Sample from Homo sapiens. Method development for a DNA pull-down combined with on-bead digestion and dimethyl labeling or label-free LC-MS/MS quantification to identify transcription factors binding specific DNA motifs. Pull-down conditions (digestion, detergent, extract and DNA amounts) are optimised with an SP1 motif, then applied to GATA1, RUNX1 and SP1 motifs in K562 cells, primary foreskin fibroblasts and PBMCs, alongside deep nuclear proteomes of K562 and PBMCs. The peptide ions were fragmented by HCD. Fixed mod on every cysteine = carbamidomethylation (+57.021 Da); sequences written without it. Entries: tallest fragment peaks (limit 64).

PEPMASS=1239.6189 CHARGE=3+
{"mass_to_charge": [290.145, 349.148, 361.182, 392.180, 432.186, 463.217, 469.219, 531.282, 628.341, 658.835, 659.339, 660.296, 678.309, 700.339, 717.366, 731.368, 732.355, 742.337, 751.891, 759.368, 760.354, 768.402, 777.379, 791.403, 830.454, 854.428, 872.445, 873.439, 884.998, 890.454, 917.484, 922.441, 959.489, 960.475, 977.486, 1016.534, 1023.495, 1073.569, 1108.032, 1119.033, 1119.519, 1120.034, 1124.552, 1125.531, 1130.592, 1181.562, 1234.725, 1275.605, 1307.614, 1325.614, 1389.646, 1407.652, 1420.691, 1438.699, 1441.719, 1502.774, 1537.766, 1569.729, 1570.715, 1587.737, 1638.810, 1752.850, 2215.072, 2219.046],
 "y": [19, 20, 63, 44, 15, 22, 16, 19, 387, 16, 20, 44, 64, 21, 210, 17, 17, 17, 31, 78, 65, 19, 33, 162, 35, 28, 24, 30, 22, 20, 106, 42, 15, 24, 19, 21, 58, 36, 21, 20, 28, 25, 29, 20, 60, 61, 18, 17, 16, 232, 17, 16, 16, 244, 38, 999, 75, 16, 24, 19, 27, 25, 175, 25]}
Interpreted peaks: y2 at 290.145 | YAN internal at 349.148 | y3 at 361.182 | DLY internal at 392.180 | DLYA internal at 463.217 | y5 at 531.282 | y6 at 628.341 | y7 at 791.403 | y8 at 922.441 | y9 at 1023.495 | y21^2 at 1108.032 | y10 at 1124.552 | y11 at 1181.562 | y13-H2O at 1307.614 | y13 at 1325.614 | y14-H2O at 1420.691 | y14 at 1438.699 | y15 at 1537.766 | y16 at 1638.810 | y17 at 1752.850 | y21 at 2215.072
Candidates:
#1 [+42.0106]-NSIMKCDVDIRKDLYANTVLSGGTTMYPGIADR - 90%
Calculated monoisotopic mass: 3715.8008 Da
Mass error: +9.2 ppm